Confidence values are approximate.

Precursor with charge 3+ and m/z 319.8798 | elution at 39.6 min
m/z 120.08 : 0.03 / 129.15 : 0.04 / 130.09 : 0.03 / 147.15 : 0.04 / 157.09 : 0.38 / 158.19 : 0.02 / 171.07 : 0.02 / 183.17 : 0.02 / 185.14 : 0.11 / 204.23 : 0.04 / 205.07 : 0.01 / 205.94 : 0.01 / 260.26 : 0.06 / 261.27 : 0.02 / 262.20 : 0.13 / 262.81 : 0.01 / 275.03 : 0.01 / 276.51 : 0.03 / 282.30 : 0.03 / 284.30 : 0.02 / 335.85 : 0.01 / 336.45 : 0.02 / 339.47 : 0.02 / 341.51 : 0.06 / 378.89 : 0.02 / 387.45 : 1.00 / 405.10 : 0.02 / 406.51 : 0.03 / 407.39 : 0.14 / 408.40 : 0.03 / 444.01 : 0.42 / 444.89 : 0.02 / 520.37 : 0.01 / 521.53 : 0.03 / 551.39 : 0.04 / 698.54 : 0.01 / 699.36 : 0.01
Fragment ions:
mz,ion
120.08,imm. F
129.15,y1-H2O
147.15,y1
157.09,a2
185.14,b2
204.23,y3++
260.26,y2
276.51,b5++
387.45,y6++
406.51,b7++
407.39,y3
408.40,y3 isotope
444.01,y7++
520.37,y4
551.39,b5
Leading candidate: AIRPLFLK, very high, 99%
Monoisotopic mass: 956.6171 Da; Mass error: +0.5 ppm; Matched intensity: 82%; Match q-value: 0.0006; Residues whose order the peaks leave open: R3-P4

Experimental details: The sample was taken from Sus scrofa domesticus. Sample conditions: strain: Pietrain; material: ejaculated spermatozoa; health: mature fertile; fraction: gel band 17; extract: SDS extraction, SDS-PAGE in-gel tryptic digest. The proteins were cleaved with trypsin. Acquisition details: instrument LTQ Orbitrap Velos, fragmentation CID. The fragment scans are low resolution (about ±0.5 m/z).